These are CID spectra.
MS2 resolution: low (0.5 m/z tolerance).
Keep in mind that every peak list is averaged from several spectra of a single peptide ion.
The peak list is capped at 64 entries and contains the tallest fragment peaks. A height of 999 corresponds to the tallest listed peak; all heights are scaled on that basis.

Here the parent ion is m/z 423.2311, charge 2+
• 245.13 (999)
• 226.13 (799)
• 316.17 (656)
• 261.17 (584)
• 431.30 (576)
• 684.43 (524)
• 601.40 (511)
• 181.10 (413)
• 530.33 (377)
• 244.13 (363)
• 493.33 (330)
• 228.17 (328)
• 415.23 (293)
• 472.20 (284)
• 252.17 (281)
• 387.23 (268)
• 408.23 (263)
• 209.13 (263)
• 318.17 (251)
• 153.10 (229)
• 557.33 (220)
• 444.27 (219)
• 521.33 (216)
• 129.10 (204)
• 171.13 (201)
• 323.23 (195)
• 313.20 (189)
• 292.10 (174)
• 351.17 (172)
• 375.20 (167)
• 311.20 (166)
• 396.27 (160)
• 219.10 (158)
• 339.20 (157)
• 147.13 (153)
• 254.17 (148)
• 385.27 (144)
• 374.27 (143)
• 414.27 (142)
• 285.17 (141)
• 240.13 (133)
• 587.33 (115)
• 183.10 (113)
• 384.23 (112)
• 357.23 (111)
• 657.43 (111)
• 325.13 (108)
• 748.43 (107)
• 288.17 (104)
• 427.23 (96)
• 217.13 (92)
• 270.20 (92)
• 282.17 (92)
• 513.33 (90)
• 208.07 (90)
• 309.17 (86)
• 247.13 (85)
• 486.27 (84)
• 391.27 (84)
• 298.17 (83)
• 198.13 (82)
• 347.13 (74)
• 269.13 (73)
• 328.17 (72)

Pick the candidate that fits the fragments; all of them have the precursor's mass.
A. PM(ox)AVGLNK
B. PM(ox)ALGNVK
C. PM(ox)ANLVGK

Answer A: PM(ox)AVGLNK. Series b and y, matched ions: 11 for A, 9 for B and 8 for C.

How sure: near certain
Ions assigned:
mz,ion
129.10,y1-H2O
147.13,y1
217.13,a2
244.13,y2-NH3
245.13,b2
261.17,y2
288.17,a3
298.17,b3-H2O
316.17,b3
357.23,y3-NH3
374.27,y3
415.23,b4
431.30,y4
472.20,b5
513.33,y5-NH3
530.33,y5
601.40,y6
748.43,y7